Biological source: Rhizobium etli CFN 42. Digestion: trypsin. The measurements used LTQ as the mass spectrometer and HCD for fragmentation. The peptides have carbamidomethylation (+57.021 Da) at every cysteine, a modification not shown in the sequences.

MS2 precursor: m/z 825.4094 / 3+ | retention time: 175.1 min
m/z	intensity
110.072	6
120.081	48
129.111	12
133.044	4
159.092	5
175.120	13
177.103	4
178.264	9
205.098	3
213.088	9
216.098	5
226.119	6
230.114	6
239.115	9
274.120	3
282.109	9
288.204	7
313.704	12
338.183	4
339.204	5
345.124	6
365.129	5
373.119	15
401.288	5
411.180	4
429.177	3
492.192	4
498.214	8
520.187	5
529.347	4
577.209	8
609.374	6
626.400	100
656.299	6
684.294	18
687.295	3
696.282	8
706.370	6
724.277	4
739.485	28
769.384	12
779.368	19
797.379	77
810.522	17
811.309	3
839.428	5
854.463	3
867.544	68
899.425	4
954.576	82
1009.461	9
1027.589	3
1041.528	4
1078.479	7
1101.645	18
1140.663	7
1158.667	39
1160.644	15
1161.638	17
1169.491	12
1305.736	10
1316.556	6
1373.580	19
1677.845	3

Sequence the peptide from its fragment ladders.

Precursor neutral mass is 2473.206 Da (m/z 825.4094, charge state 3+).

Reading from the C-terminal end, the y series starts at water plus a proton (19.018):
y1 175.120: +156.102 = R
y2 288.204: +113.084 = L/I
y3 401.288: +113.084 = L/I
y4 529.347: +128.059 = Q
y5 626.400: +97.053 = P
y6 739.485: +113.085 = L/I
y7 810.522: +71.037 = A
y8 867.544: +57.022 = G
y9 954.576: +87.032 = S
y10 1101.645: +147.069 = F
y11 1158.667: +57.022 = G
y12 1305.736: +147.069 = F
y(n) 1677.845: +372.109 = an unresolved gap
The whole peptide (MH+) lies 796.37 above the last y ion, matching an unresolved gap

b series, reading in from the N-terminus, initial value a proton (1.007):
b2 239.115: +238.108 = maybe H + T; order not shown
b3 338.183: +99.068 = V
b4 498.214: +160.031 = C(+57.02)
b5 684.294: +186.080 = W
b6 797.379: +113.085 = L/I
b8 1009.461: +212.082 = maybe D + P; order not shown
b9 1169.491: +160.030 = C(+57.02)
b10 1316.556: +147.065 = F
b11 1373.580: +57.024 = G

Combined: [gap 238.108]VCWL[gap 212.082]CFGFSGALPQLLR. These steps give only the mass of each gap. Any L could be I.

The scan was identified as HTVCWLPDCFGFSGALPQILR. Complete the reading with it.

238.108: HT, 238.107 by calculation
212.082: PD, 212.080 by calculation
The peptide's calculated mass is 2473.203 Da.

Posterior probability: 99%
Annotation:
175.120 y1
288.204 y2
401.288 y3
529.347 y4
626.400 y5
313.704 y5^2
739.485 y6
810.522 y7
867.544 y8
954.576 y9
1101.645 y10
1158.667 y11
1305.736 y12
1677.845 y15
839.428 y15^2
239.115 b2
338.183 b3
498.214 b4
684.294 b5
797.379 b6
1009.461 b8
1169.491 b9
1316.556 b10
1373.580 b11
687.295 b11^2
609.374 y5-17
1140.663 y11-18
779.368 b6-18
656.299 a5
769.384 a6
177.103 int FG-28
205.098 int FG
213.088 int PD
216.098 int SGA
226.119 int PQ
339.204 int LPQ
365.129 int CFG
373.119 int PDC
520.187 int PDCF
577.209 int PDCFG
724.277 int PDCFGF
110.072 imm(H)
120.081 imm(F)
133.044 imm(C(cam))
159.092 imm(W)